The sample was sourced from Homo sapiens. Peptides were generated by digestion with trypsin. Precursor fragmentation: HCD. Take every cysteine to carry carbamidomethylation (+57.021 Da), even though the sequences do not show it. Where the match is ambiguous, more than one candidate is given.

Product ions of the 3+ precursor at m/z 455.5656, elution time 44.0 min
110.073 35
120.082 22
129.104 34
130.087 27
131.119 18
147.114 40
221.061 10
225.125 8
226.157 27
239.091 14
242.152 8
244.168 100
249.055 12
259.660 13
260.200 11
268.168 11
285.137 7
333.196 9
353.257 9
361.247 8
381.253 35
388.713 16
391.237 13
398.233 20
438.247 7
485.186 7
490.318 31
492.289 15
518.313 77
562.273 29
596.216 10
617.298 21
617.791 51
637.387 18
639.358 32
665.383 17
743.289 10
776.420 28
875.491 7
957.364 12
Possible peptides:
#1 IQ[Deamidated]SCVHFMTLK (favoured, 80%)
#2 IQSCVHFMTLK picked at isotope +1 (outside chance, 20%)
Either deamidation, or the instrument picked a heavier isotope.
Protein: THO complex subunit 5 (THOC5, Q13769)
Ion assignments (first sequence):
147.114	y1
260.200	y2
361.247	y3
492.289	y4
639.358	y5
776.420	y6
388.713	y6++
875.491	y7
438.247	y7++
129.104	y1-H2O
130.087	y1-NH3
617.298	y10-H2O++
617.791	y10-NH3++
225.125	b2-H2O
110.073	imm H
120.082	imm F